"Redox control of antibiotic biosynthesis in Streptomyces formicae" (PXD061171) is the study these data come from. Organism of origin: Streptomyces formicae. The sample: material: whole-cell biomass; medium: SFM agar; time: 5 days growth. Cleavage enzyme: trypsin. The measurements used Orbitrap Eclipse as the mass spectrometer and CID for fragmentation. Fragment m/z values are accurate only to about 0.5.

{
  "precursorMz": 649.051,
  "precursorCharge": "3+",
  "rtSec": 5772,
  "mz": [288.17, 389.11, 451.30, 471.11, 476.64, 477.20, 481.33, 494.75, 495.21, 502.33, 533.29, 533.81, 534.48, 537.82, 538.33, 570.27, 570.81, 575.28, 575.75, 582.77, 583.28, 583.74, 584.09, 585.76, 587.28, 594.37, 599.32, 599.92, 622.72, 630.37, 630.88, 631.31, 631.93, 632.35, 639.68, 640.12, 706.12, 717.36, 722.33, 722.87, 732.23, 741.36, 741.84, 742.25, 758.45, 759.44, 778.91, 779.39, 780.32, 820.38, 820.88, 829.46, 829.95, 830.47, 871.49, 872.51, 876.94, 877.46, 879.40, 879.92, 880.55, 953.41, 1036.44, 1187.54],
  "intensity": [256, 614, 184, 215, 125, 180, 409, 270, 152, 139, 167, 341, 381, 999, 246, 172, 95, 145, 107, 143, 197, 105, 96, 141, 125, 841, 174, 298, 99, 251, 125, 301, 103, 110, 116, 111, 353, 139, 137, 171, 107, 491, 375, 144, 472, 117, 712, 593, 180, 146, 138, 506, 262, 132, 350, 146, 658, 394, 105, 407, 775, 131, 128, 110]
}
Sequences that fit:
* [TMTpro]-GTALEANLIQQLTLR 99%
Formula: C79[13C]7H150N22[15N]2O26
Theoretical neutral mass: 1944.1329 Da
Matched intensity: 40%
Protein match: Triacylglycerol lipase (KY5_4623c, A0A291QD68)
Position in protein: 125-139
Taxon: Streptomyces formicae
Precursor neutral mass: 1944.131 Da
Fragment ions: y(2) = 288.17; y(3) = 389.11; y(4) = 502.33; y(5) = 630.37; y(6) = 758.45; y(7) = 871.49; y(13)++ = 741.84; b(7)++ = 481.33; b(8)++ = 537.82; b(9)++ = 594.37; b(11)++ = 722.87; b(12)++ = 778.91; b(13)++ = 829.95; b(14)-H2O++ = 876.94; y(6) isotope = 759.44; y(7) isotope = 872.51